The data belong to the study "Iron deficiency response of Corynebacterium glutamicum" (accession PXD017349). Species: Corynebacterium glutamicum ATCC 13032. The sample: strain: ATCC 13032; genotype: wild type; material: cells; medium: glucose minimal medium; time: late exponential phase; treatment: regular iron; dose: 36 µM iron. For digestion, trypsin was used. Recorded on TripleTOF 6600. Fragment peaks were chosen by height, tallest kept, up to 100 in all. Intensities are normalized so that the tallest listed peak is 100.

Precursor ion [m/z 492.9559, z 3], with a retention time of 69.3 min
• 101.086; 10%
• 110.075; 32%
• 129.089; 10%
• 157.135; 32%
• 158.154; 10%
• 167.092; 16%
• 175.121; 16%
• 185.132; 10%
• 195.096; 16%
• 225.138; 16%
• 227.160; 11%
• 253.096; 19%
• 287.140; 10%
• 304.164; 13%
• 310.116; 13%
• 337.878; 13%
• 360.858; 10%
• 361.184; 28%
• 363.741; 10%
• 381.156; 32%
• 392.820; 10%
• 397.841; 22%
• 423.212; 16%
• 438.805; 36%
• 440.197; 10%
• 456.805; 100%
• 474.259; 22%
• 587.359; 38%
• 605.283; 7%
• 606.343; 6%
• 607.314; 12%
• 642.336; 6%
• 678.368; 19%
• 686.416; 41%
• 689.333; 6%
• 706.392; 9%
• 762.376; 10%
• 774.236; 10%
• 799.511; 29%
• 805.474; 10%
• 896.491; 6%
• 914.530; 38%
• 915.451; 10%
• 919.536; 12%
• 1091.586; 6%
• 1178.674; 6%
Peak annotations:
m/z 175.12: y1
m/z 304.16: y2
m/z 361.18: y3
m/z 474.26: y4
m/z 587.36: y5
m/z 686.42: y6
m/z 799.51: y7
m/z 914.53: y8
m/z 185.13: b2
m/z 678.37: b7
m/z 287.14: y2-NH3
m/z 1091.59: y10-NH3
m/z 157.14: a2
m/z 310.12: internal GHD
m/z 381.16: internal AGHD
m/z 110.08: Imm-H
Peptide call: ALIAGHDIVLLGER [99%]
Modifications: none; Share of listed intensity explained: 46%; Backbone bonds with an ion: 9 of 13; Protein: Mg-chelatase subunit ChlI (Cgl1057, Q8NRJ1); Protein positions: 37-50; Precursor neutral mass: 1475.846 Da; Stretches of unproven order: A1-L2, I3-H6